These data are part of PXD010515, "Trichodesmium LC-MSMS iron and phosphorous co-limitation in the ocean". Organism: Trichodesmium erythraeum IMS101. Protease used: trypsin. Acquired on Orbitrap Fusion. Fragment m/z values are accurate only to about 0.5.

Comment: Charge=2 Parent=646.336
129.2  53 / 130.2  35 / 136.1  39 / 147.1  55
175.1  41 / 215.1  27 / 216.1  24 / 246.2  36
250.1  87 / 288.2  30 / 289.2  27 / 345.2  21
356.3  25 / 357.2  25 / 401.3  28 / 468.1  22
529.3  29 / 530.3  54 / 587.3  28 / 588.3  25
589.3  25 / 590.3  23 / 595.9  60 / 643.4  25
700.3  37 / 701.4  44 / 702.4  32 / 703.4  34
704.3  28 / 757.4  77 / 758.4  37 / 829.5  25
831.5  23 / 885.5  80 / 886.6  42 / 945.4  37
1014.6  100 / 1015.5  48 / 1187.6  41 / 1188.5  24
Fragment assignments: y1 +R = 175.1, y2 +I = 288.2, y3 +I = 401.3, y4 +E = 530.3, y5 +L = 643.4, y6 +N = 757.4, y7 +Q = 885.5, y8 +E = 1014.6, a2 = 250.1, imm(Y) = 136.1, y6 13C = 758.4, y7 13C = 886.6, y8 13C = 1015.5
Match: NYEQNLEIIR
Estimated confidence: confident
Other candidates: none
Modifications: none
Formula: C56H90N16O19
Explained intensity: 44%
Cleavages seen: 8 of 9
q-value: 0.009
Protein: Dihydropteroate synthase (Tery_1381, Q115Y6)
Position in protein: 197-206
Taxon: Trichodesmium erythraeum